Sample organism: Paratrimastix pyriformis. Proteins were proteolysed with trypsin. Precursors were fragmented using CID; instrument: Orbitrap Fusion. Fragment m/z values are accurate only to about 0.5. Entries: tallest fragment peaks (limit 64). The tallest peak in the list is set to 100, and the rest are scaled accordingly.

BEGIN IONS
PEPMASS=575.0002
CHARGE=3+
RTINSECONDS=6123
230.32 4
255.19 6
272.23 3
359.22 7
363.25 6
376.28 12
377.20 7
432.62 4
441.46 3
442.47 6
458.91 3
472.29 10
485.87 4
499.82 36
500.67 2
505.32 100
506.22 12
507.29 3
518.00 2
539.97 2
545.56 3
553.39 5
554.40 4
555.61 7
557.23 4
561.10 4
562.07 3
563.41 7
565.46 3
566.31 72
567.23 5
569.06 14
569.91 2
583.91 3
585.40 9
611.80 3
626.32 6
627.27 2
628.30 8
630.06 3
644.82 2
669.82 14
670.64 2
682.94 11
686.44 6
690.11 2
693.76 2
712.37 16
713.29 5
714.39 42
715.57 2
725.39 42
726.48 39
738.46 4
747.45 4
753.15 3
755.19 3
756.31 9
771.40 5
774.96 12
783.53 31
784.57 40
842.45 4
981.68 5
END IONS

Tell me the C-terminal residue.
It is arginine (R).

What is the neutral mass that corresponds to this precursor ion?
(m/z − 1.00728) × 3 = 1721.979 Da.

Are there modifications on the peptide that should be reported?
Yes, this peptide has a TMT 6/10/11-plex tag on the N-terminus.

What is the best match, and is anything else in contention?
(+229.16)-ELLEGARPWGLPR
Chance of being right: 99%

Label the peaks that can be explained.
y2 (272.23), y5 (628.30), y6 (725.39), y6²⁺ (363.25), y9²⁺ (505.32), y11²⁺ (626.32), y12²⁺ (682.94), b1 (359.22), b2 (472.29), b3 (585.40), b4 (714.39), b5 (771.40), b6 (842.45), b7²⁺ (499.82), b10²⁺ (669.82), b12²⁺ (774.96), y2-NH3 (255.19), precursor-H2O³⁺ (569.06), b4 M+1 (715.57)

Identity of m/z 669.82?
The signal at m/z 669.82 corresponds to b10²⁺, namely the first 10 residues (ELLEGARPWG), charge 2+.

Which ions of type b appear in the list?
b1, b2, b3, b4, b5, b6, b7, b10 and b12.

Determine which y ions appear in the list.
y2, y5, y6, y9, y11 and y12.

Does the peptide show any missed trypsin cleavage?
Count: 0.